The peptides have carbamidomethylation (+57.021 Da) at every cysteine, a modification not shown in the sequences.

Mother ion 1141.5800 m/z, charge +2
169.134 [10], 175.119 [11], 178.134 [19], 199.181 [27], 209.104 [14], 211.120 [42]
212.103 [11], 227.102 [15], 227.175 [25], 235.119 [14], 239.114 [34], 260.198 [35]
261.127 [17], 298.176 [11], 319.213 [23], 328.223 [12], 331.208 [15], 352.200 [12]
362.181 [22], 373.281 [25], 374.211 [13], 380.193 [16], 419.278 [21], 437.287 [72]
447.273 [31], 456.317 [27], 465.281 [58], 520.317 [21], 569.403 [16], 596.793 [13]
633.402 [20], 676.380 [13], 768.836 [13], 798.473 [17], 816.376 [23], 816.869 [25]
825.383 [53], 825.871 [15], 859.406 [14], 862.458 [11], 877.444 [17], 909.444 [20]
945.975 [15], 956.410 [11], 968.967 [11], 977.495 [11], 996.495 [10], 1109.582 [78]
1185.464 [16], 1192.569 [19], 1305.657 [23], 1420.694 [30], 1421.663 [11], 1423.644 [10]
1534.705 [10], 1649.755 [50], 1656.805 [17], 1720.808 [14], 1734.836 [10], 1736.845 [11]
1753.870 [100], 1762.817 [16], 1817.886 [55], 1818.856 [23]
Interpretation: IITHPNFNGN(-nh3)TLDNDIM(ox)LIK
Confidence: 60%
Lower-ranked matches: IITHPNFN(-nh3)GNTLDNDIM(ox)LIK (prob. 10%)
Marked peaks, assuming the first:
y2+: 260.20
y3+: 373.28
y4+: 520.32
y5+: 633.40
y7+: 862.46
y8+: 977.50
y15+: 1720.81
y16+: 1817.89
y16++: 909.44
b2+: 227.18
b3+: 328.22
b4+: 465.28
b6+: 676.38
b11+: 1192.57
b11++: 596.79
b12+: 1305.66
b13+: 1420.69
b14+: 1534.71
b15+: 1649.76
b15++: 825.38
b16+: 1762.82
y4-CH4SO+: 456.32
y5-CH4SO+: 569.40
y7-CH4SO+: 798.47
y16-CH4SO+: 1753.87
y16-CH4SO++: 877.44
y17-H2O++: 968.97
b4-H2O+: 447.27
b15-H2O++: 816.38
b15-NH3++: 816.87
a2+: 199.18
a4+: 437.29
a16+: 1734.84
precursor-CH4SO++: 1109.58
int(TH-CO): 211.12
int(PN): 212.10
int(HP): 235.12
int(TH): 239.11
int(IM(ox)): 261.13
int(ITH): 352.20
int(IM(ox)L): 374.21

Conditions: Species listed for the study: Caenorhabditis elegans and Homo sapiens. Peptides were generated by digestion with trypsin. The peptide ions were fragmented by HCD; the mass spectrometer was Q Exactive HF.